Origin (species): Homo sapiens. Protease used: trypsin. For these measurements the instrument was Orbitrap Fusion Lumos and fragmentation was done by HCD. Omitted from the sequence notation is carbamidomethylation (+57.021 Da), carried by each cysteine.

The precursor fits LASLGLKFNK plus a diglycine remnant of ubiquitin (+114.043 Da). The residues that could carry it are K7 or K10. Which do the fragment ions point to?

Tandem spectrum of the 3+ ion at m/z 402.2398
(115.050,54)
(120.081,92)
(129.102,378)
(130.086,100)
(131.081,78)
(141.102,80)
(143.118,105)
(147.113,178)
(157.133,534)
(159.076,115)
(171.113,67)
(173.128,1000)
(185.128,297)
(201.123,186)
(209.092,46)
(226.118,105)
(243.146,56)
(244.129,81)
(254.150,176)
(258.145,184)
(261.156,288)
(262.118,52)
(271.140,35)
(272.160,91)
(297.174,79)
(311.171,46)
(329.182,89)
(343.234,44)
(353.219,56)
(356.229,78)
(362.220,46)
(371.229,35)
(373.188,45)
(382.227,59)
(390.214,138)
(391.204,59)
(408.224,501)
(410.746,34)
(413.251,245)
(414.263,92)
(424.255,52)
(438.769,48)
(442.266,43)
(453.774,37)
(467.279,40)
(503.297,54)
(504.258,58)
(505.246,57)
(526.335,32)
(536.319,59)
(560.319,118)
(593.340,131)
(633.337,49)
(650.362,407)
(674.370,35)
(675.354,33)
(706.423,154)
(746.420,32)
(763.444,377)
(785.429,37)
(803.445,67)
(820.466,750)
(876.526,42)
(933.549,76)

Localization to K7 is in line with y1 at 147.113 and y3 at 408.224; localization to K10 is not. The modification is located at K7, i.e. LASLGLK[GG]FNK.

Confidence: 0.99
Fragment matches: 173.128 internal-SL-28 | 820.466 y6 | 157.133 a2 | 408.224 y3 | 650.362 y4 | 129.102 y1-18 | 763.444 y5 | 185.128 b2 | 261.156 y2 | 413.251 internal-GLK[GG] | 201.123 internal-SL | 258.145 internal-SLG | 147.113 y1 | 254.150 b3-18 | 390.214 y3-18 | 560.319 internal-GLK[GG]F | 159.076 internal-AS | 143.118 internal-LG-28 | 130.086 y1-17 | 120.081 immonium F | 272.160 b3 | 329.182 internal-ASLG | 244.129 y2-17 | 356.229 internal-LK[GG] | 131.081 y2^2 | 933.549 y7 | 171.113 internal-LG | 803.445 y6-17 | 382.227 y5^2 | 504.258 internal-K[GG]FN | 243.146 y2-18 | 503.297 internal-LK[GG]F | 262.118 internal-FN | 424.255 b5-18 | 633.337 y4-17 | 442.266 b5 | 467.279 y7^2 | 371.229 internal-SLGL | 526.335 internal-LGLK[GG] | 746.420 y5-17